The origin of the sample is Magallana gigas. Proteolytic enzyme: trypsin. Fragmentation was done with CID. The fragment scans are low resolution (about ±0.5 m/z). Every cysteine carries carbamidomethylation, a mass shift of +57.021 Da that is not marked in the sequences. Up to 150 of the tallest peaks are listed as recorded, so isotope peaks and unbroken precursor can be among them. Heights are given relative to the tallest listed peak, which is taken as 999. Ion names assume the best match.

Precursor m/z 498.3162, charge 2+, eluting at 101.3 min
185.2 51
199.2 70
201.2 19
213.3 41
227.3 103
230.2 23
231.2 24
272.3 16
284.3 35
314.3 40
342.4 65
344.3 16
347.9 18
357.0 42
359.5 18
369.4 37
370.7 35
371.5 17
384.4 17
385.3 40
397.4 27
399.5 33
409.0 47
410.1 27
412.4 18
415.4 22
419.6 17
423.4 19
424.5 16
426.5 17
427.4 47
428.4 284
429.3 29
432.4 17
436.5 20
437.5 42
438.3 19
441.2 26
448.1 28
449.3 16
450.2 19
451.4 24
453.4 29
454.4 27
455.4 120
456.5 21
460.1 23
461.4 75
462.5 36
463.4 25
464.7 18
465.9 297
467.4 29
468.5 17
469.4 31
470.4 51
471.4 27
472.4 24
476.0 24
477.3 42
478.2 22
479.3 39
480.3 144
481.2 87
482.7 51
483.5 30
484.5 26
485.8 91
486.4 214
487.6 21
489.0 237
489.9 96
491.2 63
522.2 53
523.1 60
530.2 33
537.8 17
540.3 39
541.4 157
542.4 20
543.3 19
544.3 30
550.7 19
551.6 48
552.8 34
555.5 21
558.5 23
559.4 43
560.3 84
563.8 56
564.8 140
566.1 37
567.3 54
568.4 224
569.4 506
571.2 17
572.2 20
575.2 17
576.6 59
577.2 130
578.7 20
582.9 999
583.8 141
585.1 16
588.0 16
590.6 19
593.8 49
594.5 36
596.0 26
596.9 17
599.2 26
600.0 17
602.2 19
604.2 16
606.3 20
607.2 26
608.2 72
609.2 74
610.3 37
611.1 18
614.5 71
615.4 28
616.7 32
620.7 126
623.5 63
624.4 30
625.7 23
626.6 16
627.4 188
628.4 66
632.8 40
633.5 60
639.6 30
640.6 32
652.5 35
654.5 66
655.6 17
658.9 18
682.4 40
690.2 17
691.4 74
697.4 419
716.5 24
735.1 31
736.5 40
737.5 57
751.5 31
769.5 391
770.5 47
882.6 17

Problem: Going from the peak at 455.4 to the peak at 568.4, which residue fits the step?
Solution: The step is 113.0; leucine or isoleucine (L/I) has residue mass 113.1 and matches it.

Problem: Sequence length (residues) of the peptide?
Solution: 9 residues in total.

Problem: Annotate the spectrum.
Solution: 428.4 y4 | 541.4 y5 | 654.5 y6 | 769.5 y7 | 227.3 b2 | 342.4 b3 | 455.4 b4 | 568.4 b5 | 751.5 y7-H2O | 199.2 a2 | 429.3 y4 isotope | 456.5 b4 isotope | 542.4 y5 isotope | 655.6 y6 isotope | 770.5 y7 isotope

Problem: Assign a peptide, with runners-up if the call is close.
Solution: LIDILPVGR
Chance of being right: 0.98

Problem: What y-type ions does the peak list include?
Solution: y4, y5, y6 and y7.

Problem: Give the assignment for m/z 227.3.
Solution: The ion b2 gives the peak at m/z 227.3; it corresponds to the first 2 residues (LI), charge 1+.

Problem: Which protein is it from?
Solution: 2,4-dienoyl-CoA reductase, mitochondrial (A0A8W8K5N2), residues 268 to 276; the same sequence is also encoded elsewhere (other genes: 3).

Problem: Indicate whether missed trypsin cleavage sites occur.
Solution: None were missed.